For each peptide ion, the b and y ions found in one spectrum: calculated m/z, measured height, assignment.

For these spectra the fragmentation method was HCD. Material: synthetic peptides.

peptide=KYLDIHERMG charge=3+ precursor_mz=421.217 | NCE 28
1. 246.615 0.02 [y4++]
2. 315.145 0.70 [y5++]
3. 363.181 0.07 [y3]
4. 371.687 1.00 [y6++]
5. 385.713 0.04 [b6++]
6. 429.200 0.20 [y7++]
7. 485.742 0.47 [y8++]
8. 492.223 0.52 [y4]
9. 520.277 0.29 [b4]
10. 567.274 1.00 [y9++]
11. 629.282 0.31 [y5]
12. 633.361 0.06 [b5]
13. 742.366 0.08 [y6]
14. 857.393 0.31 [y7]

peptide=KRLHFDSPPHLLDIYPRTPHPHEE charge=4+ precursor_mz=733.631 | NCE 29
1. 148.060 0.09 [y1]
2. 268.177 0.09 [b4++]
3. 277.103 0.06 [y2]
4. 285.203 0.06 [b2]
5. 341.711 0.12 [b5++]
6. 399.224 0.19 [b6++]
7. 414.162 0.34 [y3]
8. 442.741 0.28 [b7++]
9. 491.267 0.44 [b8++]
10. 511.215 1.00 [y4]
11. 519.616 0.06 [b13+++]
12. 535.346 0.16 [b4]
13. 539.793 0.22 [b9++]
14. 550.268 0.09 [y9++]
15. 608.323 0.56 [b10++]
16. 618.648 0.06 [y15+++]
17. 631.799 0.03 [y10++]
18. 664.865 0.44 [b11++]
19. 682.415 0.06 [b5]
20. 683.350 0.22 [y17+++]
21. 688.341 0.31 [y11++]
22. 712.360 0.25 [y18+++]
23. 721.407 0.19 [b12++]
24. 745.855 0.06 [y12++]
25. 778.920 0.34 [b13++]
26. 797.442 0.97 [b6]
27. 802.397 0.25 [y13++]
28. 807.769 0.25 [b20+++]
29. 835.462 0.06 [b14++]
30. 858.939 0.22 [y14++]
31. 884.474 0.25 [b7]
32. 916.994 0.06 [b15++]
33. 927.468 0.16 [y15++]
34. 975.995 0.31 [y16++]
35. 1024.521 0.06 [y17++]
36. 1099.528 0.19 [y9]
37. 1262.591 0.06 [y10]

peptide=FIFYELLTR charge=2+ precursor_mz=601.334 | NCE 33
1. 175.119 0.05 [y1]
2. 261.160 0.33 [b2]
3. 276.167 0.05 [y2]
4. 389.251 0.07 [y3]
5. 408.228 0.05 [b3]
6. 471.258 0.01 [y7++]
7. 502.335 0.15 [y4]
8. 631.377 0.28 [y5]
9. 794.441 0.39 [y6]
10. 941.509 1.00 [y7]
11. 1054.593 0.04 [y8]

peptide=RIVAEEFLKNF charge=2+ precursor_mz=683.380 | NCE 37
1. 166.086 0.13 [y1]
2. 270.192 0.02 [b2]
3. 280.129 0.09 [y2]
4. 285.174 0.02 [b5++]
5. 349.695 0.01 [b6++]
6. 369.261 0.05 [b3]
7. 408.224 0.11 [y3]
8. 440.298 0.07 [b4]
9. 521.308 0.01 [y4]
10. 569.341 0.25 [b5]
11. 600.840 0.12 [b10++]
12. 698.383 1.00 [b6]
13. 845.452 0.82 [b7]
14. 958.536 0.61 [b8]
15. 1086.631 0.24 [b9]

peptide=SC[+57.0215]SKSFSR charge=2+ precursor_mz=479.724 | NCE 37
1. 175.119 0.50 [y1]
2. 248.070 0.21 [b2]
3. 262.151 0.08 [y2]
4. 312.677 0.04 [y5++]
5. 356.193 0.04 [y6++]
6. 409.219 0.16 [y3]
7. 436.208 0.24 [y7++]
8. 496.251 0.77 [y4]
9. 624.346 0.33 [y5]
10. 711.378 1.00 [y6]
11. 871.409 0.05 [y7]

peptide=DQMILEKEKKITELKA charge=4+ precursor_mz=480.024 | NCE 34
1. 218.150 0.45 [y2]
2. 244.093 1.00 [b2]
3. 281.166 0.04 [y5++]
4. 331.234 0.29 [y3]
5. 337.708 0.01 [y6++]
6. 375.133 0.13 [b3]
7. 396.583 0.08 [y10+++]
8. 401.755 0.08 [y7++]
9. 439.598 0.07 [y11+++]
10. 460.277 0.15 [y4]
11. 465.803 0.13 [y8++]
12. 477.292 0.68 [y12+++]
13. 488.217 0.03 [b4]
14. 514.987 0.63 [y13+++]
15. 530.324 0.12 [y9++]
16. 558.667 0.41 [y14+++]
17. 561.324 0.39 [y5]
18. 594.372 0.24 [y10++]
19. 658.893 0.28 [y11++]
20. 674.408 0.15 [y6]
21. 715.435 0.64 [y12++]
22. 771.977 0.19 [y13++]
23. 802.503 0.05 [y7]
24. 1059.641 0.03 [y9]

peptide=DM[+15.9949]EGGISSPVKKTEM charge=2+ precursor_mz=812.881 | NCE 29
1. 150.058 0.06 [y1]
2. 263.070 0.56 [b2]
3. 279.101 0.06 [y2]
4. 380.149 0.20 [y3]
5. 392.112 0.37 [b3]
6. 449.134 0.14 [b4]
7. 506.155 0.42 [b5]
8. 508.244 0.51 [y4]
9. 617.329 0.27 [y12++]
10. 619.239 0.32 [b6]
11. 623.311 0.07 [b12++]
12. 636.339 0.52 [y5]
13. 673.835 0.41 [b13++]
14. 681.850 0.39 [y13++]
15. 738.356 0.66 [b14++]
16. 755.368 0.83 [y14++]
17. 793.303 0.10 [b8]
18. 832.460 0.81 [y7]
19. 919.492 0.37 [y8]
20. 989.424 0.09 [b10]
21. 1006.524 1.00 [y9]
22. 1119.608 0.14 [y10]
23. 1176.629 0.14 [y11]
24. 1233.651 0.34 [y12]
25. 1245.614 0.14 [b12]
26. 1362.693 0.16 [y13]

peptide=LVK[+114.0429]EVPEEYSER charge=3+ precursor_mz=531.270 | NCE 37
1. 175.119 0.41 [y1]
2. 213.160 0.17 [b2]
3. 277.632 0.02 [y4++]
4. 304.162 0.09 [y2]
5. 342.208 0.05 [b5++]
6. 391.194 0.48 [y3]
7. 455.201 0.19 [y7++]
8. 455.298 0.09 [b3]
9. 554.257 0.88 [y4]
10. 584.340 0.14 [b4]
11. 683.299 1.00 [y5]
12. 683.409 0.22 [b5]
13. 812.342 0.82 [y6]
14. 909.395 0.75 [y7]
15. 1008.463 0.09 [y8]
16. 1137.506 0.05 [y9]

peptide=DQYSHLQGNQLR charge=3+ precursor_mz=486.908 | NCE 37
1. 175.119 0.46 [y1]
2. 244.093 0.24 [b2]
3. 288.203 0.13 [y2]
4. 416.262 0.15 [y3]
5. 483.267 0.28 [y8++]
6. 526.783 0.12 [y9++]
7. 530.305 0.13 [y4]
8. 587.326 0.79 [y5]
9. 608.315 0.07 [y10++]
10. 631.247 0.01 [b5]
11. 715.385 1.00 [y6]
12. 828.469 0.88 [y7]
13. 965.528 0.07 [y8]
14. 1052.560 0.03 [y9]

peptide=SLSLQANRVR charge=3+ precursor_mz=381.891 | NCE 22
1. 201.123 0.07 [b2]
2. 372.217 0.03 [y6++]
3. 428.759 0.06 [y7++]
4. 472.275 1.00 [y8++]
5. 528.817 0.03 [y9++]

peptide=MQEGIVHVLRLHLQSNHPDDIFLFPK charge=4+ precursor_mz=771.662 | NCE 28
1. 147.113 0.23 [y1]
2. 244.166 1.00 [y2]
3. 260.106 0.50 [b2]
4. 389.149 0.12 [b3]
5. 391.234 0.19 [y3]
6. 546.292 0.27 [y9++]
7. 559.254 0.04 [b5]
8. 651.386 0.04 [y5]
9. 658.323 0.08 [b6]
10. 665.023 0.04 [b17+++]
11. 707.393 0.08 [b12++]
12. 774.059 0.19 [b20+++]
13. 809.441 0.15 [y20+++]
14. 811.753 0.19 [b21+++]
15. 835.930 0.08 [y14++]
16. 842.464 0.23 [y21+++]
17. 860.776 0.19 [b22+++]
18. 879.497 0.08 [y7]
19. 894.450 0.08 [b8]
20. 898.471 0.08 [b23+++]
21. 899.166 0.31 [y23+++]
22. 904.460 0.08 [y15++]
23. 928.502 0.12 [b16++]
24. 942.180 0.58 [y24+++]
25. 947.494 0.08 [b24+++]
26. 979.845 0.19 [b25+++]
27. 984.866 0.04 [y25+++]
28. 994.524 0.08 [y8]
29. 997.031 0.12 [b17++]
30. 1091.577 0.23 [y9]
31. 1160.584 0.04 [b20++]
32. 1213.658 0.04 [y20++]
33. 1217.126 0.04 [b21++]
34. 1290.661 0.04 [b22++]
35. 1347.203 0.04 [b23++]

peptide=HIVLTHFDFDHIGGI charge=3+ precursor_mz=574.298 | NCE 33
1. 132.102 0.14 [y1]
2. 189.123 0.15 [y2]
3. 246.145 0.14 [y3]
4. 251.150 0.81 [b2]
5. 350.219 0.18 [b3]
6. 351.208 0.38 [b6++]
7. 359.229 0.11 [y4]
8. 424.742 0.07 [b7++]
9. 463.303 0.12 [b4]
10. 482.256 0.19 [b8++]
11. 496.288 0.12 [y5]
12. 555.790 0.05 [b9++]
13. 564.350 0.27 [b5]
14. 579.272 0.15 [y10++]
15. 611.315 0.04 [y6]
16. 613.304 1.00 [b10++]
17. 629.796 0.08 [y11++]
18. 681.833 0.46 [b11++]
19. 686.338 0.06 [y12++]
20. 701.409 0.07 [b6]
21. 735.872 0.17 [y13++]
22. 738.375 0.01 [b12++]
23. 758.383 0.09 [y7]
24. 792.414 0.06 [y14++]
25. 795.397 0.02 [b14++]
26. 848.478 0.02 [b7]
27. 873.410 0.17 [y8]
28. 963.505 0.03 [b8]
29. 1020.479 0.19 [y9]
30. 1110.573 0.02 [b9]
31. 1157.537 0.04 [y10]
32. 1225.600 0.25 [b10]
33. 1258.585 0.02 [y11]

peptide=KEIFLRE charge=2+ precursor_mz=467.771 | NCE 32
1. 148.060 0.02 [y1]
2. 258.145 0.06 [b2]
3. 304.162 0.05 [y2]
4. 371.229 0.05 [b3]
5. 394.245 0.02 [b6++]
6. 417.246 0.11 [y3]
7. 518.297 0.01 [b4]
8. 564.314 0.43 [y4]
9. 631.381 0.01 [b5]
10. 677.398 1.00 [y5]
11. 806.441 0.95 [y6]